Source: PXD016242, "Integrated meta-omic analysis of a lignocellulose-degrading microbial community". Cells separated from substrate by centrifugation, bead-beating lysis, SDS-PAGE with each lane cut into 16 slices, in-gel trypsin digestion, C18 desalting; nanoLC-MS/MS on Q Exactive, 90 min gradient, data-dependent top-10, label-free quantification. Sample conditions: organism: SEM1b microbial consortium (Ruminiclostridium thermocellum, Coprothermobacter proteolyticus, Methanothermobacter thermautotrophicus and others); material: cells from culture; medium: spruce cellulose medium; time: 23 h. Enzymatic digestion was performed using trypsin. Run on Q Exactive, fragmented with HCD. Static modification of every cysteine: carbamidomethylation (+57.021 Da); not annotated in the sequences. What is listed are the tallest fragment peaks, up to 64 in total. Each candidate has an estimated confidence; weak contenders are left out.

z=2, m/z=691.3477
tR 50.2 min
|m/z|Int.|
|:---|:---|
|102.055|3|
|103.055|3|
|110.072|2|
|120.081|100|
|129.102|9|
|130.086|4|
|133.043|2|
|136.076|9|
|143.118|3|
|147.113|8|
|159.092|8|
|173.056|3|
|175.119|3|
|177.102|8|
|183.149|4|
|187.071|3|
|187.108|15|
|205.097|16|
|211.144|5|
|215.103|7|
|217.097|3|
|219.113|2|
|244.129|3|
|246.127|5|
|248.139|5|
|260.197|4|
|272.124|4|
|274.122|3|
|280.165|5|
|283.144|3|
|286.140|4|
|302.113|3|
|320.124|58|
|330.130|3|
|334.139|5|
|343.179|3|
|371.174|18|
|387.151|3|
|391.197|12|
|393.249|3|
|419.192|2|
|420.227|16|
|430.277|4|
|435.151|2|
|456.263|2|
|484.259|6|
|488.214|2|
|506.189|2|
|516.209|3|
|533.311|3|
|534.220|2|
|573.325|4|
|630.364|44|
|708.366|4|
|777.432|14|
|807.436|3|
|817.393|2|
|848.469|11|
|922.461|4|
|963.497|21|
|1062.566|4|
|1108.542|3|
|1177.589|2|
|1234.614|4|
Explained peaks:
Imm-F: 120.081
y1-H2O: 129.102
y1-NH3: 130.086
Imm-C(cam): 133.043
y1: 147.113
a2: 177.102
internal PL-CO: 183.149
internal DA: 187.071
internal DV-CO: 187.108
b2: 205.097
internal PL: 211.144
internal DV: 215.103
internal AF: 219.113
internal LC-CO: 246.127
y2: 260.197
internal LC: 274.122
internal VDA: 286.140
b3-H2O: 302.113
b3: 320.124
internal DVD: 330.130
internal DAF: 334.139
internal PLC: 371.174
internal GDVD: 387.151
a4: 391.197
b4: 419.192
y3: 420.227
internal PLCI: 484.259
b5-H2O: 516.209
y4: 533.311
b5: 534.220
y5: 630.364
y6: 777.432
y7: 848.469
y8: 963.497
y9: 1062.566
y10: 1177.589
y11: 1234.614
Interpretation: FGDVDAFPLCIK 99%
PTMs: only the fixed ones
Molecular formula: C64H96N14O18S
Theoretical neutral mass: 1380.6748 Da
Matched intensity: 82%
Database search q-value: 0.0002
Organism: Acetivibrio thermocellus
Observed mass: 1380.681 Da
Order not shown by the fragments: none
Probably co-isolated: DGVWDVYDGVVR (2+), giving b2 173.056, y1 175.119, b3 272.124, y4 430.277, y6 708.366, y7 807.436, y8 922.461, y9 1108.542